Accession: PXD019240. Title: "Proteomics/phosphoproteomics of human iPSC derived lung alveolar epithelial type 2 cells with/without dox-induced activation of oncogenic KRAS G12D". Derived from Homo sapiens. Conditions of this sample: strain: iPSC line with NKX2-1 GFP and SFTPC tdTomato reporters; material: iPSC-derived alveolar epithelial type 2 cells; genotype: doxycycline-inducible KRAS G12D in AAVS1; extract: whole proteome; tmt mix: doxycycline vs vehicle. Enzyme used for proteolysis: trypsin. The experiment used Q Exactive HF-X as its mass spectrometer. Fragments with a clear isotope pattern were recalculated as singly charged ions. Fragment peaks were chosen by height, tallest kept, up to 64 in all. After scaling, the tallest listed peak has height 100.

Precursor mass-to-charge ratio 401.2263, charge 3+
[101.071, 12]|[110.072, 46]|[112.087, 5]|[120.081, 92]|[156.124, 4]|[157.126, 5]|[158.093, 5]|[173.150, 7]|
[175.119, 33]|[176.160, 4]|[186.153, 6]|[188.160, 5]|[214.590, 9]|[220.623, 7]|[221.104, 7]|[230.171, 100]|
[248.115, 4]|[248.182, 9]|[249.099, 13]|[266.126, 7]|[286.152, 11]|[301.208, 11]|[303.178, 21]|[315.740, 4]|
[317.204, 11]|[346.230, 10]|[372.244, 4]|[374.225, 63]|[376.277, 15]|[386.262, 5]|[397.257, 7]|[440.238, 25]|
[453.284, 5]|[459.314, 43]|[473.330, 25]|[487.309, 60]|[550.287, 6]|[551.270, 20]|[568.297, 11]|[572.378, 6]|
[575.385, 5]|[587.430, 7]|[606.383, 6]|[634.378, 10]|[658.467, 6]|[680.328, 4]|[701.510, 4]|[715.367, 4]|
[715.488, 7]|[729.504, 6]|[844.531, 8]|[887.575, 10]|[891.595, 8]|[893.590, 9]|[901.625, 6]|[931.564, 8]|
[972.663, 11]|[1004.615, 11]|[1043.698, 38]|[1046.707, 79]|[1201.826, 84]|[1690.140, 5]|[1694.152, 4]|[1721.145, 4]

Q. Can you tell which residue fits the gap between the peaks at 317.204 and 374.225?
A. Gap: 57.021 | Match: glycine (G) | Residue mass: 57.021

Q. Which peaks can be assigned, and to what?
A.
101.071 immonium Q
110.072 immonium H
112.087 immonium R-NH3
120.081 immonium F
158.093 y1-NH3
175.119 y1
220.623 y3²⁺
230.171 whole tag
266.126 QH internal
286.152 y2-NH3
303.178 y2
317.204 b1
346.230 a2
374.225 b2
440.238 y3
459.314 a3
487.309 b3
550.287 y4-H2O
551.270 y4-NH3
568.297 y4
606.383 a4
634.378 b4
715.367 y5

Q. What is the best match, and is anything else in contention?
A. [+229.1629]-SGLFQHQR 0.99

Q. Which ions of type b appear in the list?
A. b1, b2, b3 and b4.

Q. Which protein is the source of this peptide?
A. Zinc finger and SCAN domain-containing protein 23 (ZSCAN23, Q3MJ62), residues 290 to 297 (other genes whose proteins hold it: 1).

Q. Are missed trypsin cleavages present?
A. Missed sites: 0.